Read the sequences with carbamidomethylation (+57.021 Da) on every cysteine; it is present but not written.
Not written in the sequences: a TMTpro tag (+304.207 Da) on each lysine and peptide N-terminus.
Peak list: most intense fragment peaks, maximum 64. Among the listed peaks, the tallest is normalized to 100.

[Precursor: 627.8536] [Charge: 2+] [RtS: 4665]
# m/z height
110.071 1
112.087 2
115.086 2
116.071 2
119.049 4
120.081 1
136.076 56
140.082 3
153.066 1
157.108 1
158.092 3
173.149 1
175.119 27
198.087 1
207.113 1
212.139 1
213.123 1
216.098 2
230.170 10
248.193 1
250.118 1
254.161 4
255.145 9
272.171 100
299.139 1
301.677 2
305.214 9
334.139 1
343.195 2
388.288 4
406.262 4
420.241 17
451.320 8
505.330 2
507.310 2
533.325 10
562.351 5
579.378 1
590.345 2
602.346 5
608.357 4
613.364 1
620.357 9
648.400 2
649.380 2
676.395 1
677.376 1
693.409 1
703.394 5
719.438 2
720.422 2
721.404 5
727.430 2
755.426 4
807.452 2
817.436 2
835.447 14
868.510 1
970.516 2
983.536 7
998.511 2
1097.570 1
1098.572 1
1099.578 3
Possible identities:
  TTTFIDPR (0.99)
Modifications: only the fixed ones
Formula: C50[13C]7H92N12[15N]2O17
Precursor error: -1.1 ppm
Matched intensity: 47%
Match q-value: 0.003
Protein match: E3 ubiquitin-protein ligase HECW2 (HECW2, Q9P2P5)
Position in protein: 1010-1017
Measured neutral mass: 1253.693 Da
Stretches of unproven order: none
Matched peaks:
m/z 175.12: y1
m/z 272.17: y2
m/z 406.26: b1
m/z 507.31: b2
m/z 608.36: b3
m/z 755.43: b4
m/z 868.51: b5
m/z 983.54: b6
m/z 157.11: y1-H2O
m/z 158.09: y1-NH3
m/z 254.16: y2-H2O
m/z 255.15: y2-NH3
m/z 590.35: b3-H2O
m/z 727.43: a4
m/z 112.09: R-NH3 immonium
m/z 120.08: F immonium
m/z 305.21: tag ion

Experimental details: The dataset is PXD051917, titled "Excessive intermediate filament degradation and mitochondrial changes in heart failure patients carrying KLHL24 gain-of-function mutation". The sample was prepared from Homo sapiens. Enzyme: trypsin. Fragmentation was carried out by HCD, with Orbitrap Exploris 480 as the instrument.